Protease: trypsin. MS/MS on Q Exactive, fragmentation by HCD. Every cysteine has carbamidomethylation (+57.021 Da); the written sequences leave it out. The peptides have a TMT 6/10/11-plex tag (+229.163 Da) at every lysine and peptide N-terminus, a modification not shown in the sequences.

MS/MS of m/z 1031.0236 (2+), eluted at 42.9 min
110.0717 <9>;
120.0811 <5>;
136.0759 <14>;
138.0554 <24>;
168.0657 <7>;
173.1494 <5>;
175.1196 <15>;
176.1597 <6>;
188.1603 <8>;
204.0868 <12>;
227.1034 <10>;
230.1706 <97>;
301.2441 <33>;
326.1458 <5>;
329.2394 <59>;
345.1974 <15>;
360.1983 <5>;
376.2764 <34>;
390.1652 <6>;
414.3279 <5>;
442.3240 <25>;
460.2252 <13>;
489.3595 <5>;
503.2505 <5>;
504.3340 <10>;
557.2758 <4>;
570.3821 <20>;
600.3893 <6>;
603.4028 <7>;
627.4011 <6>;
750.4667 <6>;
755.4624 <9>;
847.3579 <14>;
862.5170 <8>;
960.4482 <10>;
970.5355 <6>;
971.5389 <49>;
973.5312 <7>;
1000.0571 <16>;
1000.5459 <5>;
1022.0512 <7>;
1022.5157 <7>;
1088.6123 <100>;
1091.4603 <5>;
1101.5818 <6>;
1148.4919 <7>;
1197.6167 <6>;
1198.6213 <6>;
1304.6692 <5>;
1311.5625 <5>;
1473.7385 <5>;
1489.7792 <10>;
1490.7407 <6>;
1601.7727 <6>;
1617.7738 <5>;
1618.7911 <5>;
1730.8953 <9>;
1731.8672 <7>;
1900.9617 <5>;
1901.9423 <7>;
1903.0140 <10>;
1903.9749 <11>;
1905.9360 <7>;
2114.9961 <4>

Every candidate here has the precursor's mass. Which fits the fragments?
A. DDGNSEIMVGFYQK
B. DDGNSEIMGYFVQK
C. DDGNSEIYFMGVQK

DDGNSEIMGYFVQK, listed as B.

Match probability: 99%
Ions assigned: Imm-F at 120.0811; Imm-Y at 136.0759; intact tag at 230.1706; b1 at 345.1974; y1 at 376.2764; b2 at 460.2252; y2 at 504.3340; y3 at 603.4028; y4 at 750.4667; b6 at 847.3579; b7 at 960.4482; parent-NH3++ at 1022.5157; y7 at 1101.5818; b9 at 1148.4919; b10 at 1311.5625